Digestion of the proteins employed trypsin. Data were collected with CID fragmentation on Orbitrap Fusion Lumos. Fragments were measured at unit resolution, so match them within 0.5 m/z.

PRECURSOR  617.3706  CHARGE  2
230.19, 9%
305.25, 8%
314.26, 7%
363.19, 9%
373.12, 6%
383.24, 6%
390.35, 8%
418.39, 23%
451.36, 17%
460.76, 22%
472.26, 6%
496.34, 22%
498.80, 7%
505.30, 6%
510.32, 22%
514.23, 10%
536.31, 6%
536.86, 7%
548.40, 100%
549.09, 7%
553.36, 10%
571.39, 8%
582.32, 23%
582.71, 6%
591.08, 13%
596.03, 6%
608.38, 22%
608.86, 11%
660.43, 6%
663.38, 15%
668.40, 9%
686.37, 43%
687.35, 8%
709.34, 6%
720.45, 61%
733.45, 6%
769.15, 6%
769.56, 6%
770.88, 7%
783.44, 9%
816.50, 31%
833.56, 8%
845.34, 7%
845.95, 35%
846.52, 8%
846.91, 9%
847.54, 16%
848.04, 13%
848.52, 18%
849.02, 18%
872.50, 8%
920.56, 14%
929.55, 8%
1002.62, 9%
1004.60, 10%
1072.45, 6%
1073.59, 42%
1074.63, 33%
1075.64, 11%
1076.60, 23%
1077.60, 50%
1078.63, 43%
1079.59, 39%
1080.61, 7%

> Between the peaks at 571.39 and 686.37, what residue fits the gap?
That is a gap of 114.98, so it matches aspartate (D) (residue mass 115.03).

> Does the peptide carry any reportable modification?
The answer is yes: a TMTpro tag on K9.

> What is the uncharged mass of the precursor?
1232.727 Da. Working: subtract the proton mass 1.00728 from the m/z, then multiply by 2.

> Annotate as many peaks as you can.
451.36 y(1)
548.40 y(2)
663.38 y(3)
720.45 y(4)
833.56 y(5)
920.56 y(6)
460.76 y(6)²⁺
510.32 y(7)²⁺
314.26 b(3)
514.23 b(5)
571.39 b(6)
686.37 b(7)
783.44 b(8)
816.50 y(5)-NH3
1002.62 y(7)-NH3
383.24 b(4)-H2O
496.34 b(5)-H2O
553.36 b(6)-H2O
668.40 b(7)-H2O
608.38 parent-H2O²⁺
687.35 b(7) M+1

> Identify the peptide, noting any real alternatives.
TIVSIGDPK(+304.21)
Confidence: confident, 99%
Other contenders: none

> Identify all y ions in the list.
y1, y2, y3, y4, y5, y6 and y7.

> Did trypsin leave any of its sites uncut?
It has none.